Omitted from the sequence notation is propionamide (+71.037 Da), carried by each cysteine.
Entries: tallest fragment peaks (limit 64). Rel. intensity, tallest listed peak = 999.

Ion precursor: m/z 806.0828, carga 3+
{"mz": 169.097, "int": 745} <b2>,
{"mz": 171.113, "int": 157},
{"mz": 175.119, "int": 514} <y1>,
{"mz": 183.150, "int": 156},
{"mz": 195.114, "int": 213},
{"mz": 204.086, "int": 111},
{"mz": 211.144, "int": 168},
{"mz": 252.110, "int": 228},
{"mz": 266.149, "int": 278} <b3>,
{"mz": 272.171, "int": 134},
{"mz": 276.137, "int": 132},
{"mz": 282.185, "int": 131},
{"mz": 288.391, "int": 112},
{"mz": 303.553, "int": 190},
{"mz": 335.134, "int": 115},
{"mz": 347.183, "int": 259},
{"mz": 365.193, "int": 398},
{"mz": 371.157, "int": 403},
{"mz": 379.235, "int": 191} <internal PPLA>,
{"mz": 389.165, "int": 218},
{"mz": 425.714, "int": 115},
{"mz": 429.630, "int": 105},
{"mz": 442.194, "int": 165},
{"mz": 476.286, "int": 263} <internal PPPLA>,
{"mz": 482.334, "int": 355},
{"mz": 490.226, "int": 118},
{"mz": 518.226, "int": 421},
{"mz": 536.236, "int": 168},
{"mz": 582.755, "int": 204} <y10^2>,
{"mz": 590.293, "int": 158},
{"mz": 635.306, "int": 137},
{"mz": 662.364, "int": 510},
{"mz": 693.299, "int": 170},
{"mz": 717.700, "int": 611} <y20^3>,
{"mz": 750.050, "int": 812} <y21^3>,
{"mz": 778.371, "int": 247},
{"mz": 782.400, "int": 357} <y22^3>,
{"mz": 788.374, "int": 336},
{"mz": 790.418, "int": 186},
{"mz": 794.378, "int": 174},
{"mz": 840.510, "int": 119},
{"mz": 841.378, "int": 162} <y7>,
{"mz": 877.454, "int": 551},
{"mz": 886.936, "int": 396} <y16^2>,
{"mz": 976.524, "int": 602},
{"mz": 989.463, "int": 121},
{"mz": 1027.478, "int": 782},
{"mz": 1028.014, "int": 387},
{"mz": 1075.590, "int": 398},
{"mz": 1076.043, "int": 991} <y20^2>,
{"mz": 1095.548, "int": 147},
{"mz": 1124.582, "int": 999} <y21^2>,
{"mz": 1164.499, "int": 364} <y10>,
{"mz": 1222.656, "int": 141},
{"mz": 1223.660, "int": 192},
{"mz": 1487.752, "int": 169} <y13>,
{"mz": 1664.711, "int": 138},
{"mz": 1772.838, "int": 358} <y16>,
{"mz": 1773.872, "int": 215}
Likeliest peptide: APPPPLAPSTPLLHGEFGSYPDR (high, 90%)
Theoretical neutral mass: 2415.2223 Da
Mass error: +1.8 ppm
Share of listed intensity explained: 42%
Bonds covered: 8 of 22
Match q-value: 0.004
From protein: sphingosine kinase (SPHK2, A0A3Q1MLS8)
Protein positions: 46-68
Stretches of unproven order: P4-A7, P8-T10, P11-L13, H14-E16, F17-D22

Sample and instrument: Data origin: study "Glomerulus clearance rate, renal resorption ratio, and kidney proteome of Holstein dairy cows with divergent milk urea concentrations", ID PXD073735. Origin (species): Bos taurus. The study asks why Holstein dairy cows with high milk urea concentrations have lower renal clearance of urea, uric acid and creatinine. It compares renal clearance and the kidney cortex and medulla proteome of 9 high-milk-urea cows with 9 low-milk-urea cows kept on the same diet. Sample conditions: strain: German Holstein; material: kidney cortex and medulla; medium: total mixed ration, 15% crude protein. Digestion was done with trypsin. Data were collected on Q Exactive HF.